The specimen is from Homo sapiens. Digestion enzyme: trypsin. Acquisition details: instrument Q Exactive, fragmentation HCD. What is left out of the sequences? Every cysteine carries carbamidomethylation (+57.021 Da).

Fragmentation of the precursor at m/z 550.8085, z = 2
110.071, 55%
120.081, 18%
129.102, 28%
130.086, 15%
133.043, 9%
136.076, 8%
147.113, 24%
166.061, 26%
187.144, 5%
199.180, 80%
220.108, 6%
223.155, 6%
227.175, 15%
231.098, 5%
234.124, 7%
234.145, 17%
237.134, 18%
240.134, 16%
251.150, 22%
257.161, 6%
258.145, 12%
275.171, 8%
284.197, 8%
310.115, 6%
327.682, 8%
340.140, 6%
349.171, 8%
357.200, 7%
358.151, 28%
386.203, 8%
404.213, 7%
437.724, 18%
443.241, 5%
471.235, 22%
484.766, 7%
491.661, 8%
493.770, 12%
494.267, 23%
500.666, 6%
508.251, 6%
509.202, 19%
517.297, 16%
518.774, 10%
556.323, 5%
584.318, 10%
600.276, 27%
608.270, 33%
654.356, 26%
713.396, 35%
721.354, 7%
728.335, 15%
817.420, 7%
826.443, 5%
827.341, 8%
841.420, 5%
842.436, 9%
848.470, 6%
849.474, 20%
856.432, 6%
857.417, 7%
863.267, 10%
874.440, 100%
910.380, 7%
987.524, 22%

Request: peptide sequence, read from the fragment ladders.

Since the precursor at m/z 550.8085 has charge 2+, its neutral mass is 1099.602 Da.

y-ion series, C-terminus onward, starting at 19.018 (water plus a proton):
y1 147.113: +128.095 = K
y2 275.171: +128.058 = Q
y3 404.213: +129.042 = E
y4 517.297: +113.084 = L/I
y5 654.356: +137.059 = H
y6 817.420: +163.064 = Y
y7 874.440: +57.020 = G
y8 987.524: +113.084 = L/I
Beyond the last y ion, up to the whole peptide (MH+): 113.09 = L/I

b series, reading in from the N-terminus, initial value a proton (1.007):
b2 227.175: +226.168 = maybe L/I + L/I
b3 284.197: +57.022 = G
b5 584.318: +300.121 = maybe H + Y, or N + W; order not shown
b7 826.443: +242.125 = maybe E + L/I, or K + N; order not shown
Step from the last b ion to MH+ less water: 256.16 = maybe K + Q; order not shown

Spectrum assigned to IIGYHLEQK (calc. 1099.603 Da). Caveat: nothing in these steps tells L from I.

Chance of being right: 99%
Peak labels: 110.071 -> Imm-H; 129.102 -> y1-H2O; 130.086 -> y1-NH3; 136.076 -> Imm-Y; 147.113 -> y1; 199.180 -> a2; 223.155 -> HL-CO internal; 227.175 -> b2; 251.150 -> HL internal; 257.161 -> y2-H2O; 258.145 -> y2-NH3; 275.171 -> y2; 284.197 -> b3; 327.682 -> y5++; 358.151 -> GYH internal; 386.203 -> y3-H2O; 404.213 -> y3; 437.724 -> y7++; 471.235 -> IGYH internal; 494.267 -> y8++; 508.251 -> HLEQ internal; 517.297 -> y4; 556.323 -> a5; 584.318 -> b5; 654.356 -> y5; 817.420 -> y6; 826.443 -> b7; 856.432 -> y7-H2O; 857.417 -> y7-NH3; 874.440 -> y7; 987.524 -> y8